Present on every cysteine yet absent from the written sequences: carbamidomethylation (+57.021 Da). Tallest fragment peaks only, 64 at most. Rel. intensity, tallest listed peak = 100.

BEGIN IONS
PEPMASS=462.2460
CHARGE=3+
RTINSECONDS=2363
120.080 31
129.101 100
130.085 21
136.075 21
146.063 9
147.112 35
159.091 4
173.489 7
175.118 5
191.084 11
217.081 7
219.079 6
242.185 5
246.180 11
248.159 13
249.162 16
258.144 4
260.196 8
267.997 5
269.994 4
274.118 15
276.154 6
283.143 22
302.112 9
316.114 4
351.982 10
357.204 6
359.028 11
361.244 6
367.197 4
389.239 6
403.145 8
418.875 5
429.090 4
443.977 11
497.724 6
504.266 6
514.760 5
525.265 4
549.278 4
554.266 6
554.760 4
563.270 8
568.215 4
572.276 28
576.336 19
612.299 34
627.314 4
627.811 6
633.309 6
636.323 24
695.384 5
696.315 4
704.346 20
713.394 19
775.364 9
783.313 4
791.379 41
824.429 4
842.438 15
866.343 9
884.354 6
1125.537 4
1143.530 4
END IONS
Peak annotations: 147.112 [y1] | 260.196 [y2] | 361.244 [y3] | 576.336 [y5] | 713.394 [y6] | 357.204 [y6²⁺] | 842.438 [y7] | 514.760 [y8²⁺] | 1143.530 [y9] | 572.276 [y9²⁺] | 636.323 [y10²⁺] | 242.185 [b2] | 1125.537 [b9] | 563.270 [b9²⁺] | 129.101 [y1-H2O] | 130.085 [y1-NH3] | 695.384 [y6-H2O] | 824.429 [y7-H2O] | 627.314 [y10-H2O²⁺] | 627.811 [y10-NH3²⁺] | 791.379 [b6-H2O] | 554.266 [b9-H2O²⁺] | 554.760 [b9-NH3²⁺] | 568.215 [internal-DWEH] | 159.091 [immonium W]
Potential peptides:
- LKDWEHSQTLK | 99%
Mods: none
Formula: C62H97N17O19
Calculated monoisotopic mass: 1383.7147 Da
Intensity explained: 50%
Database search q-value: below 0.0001
Protein: Macrophage scavenger receptor types I and II (Msr1, P30204)
Location: 260-270
Organism: Mus musculus
Precursor neutral mass: 1383.716 Da
Likely co-fragmented peptide: FYSGTGYK, charge 2, m/z 461.72; its peaks: 367.197 [y3] | 525.265 [y5] | 612.299 [y6] | 775.364 [y7]

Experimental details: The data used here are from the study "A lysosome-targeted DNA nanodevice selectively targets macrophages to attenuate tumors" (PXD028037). Sample source (organism): Mus musculus. Peptides were generated by digestion with trypsin. These are HCD spectra acquired on Orbitrap Fusion Lumos.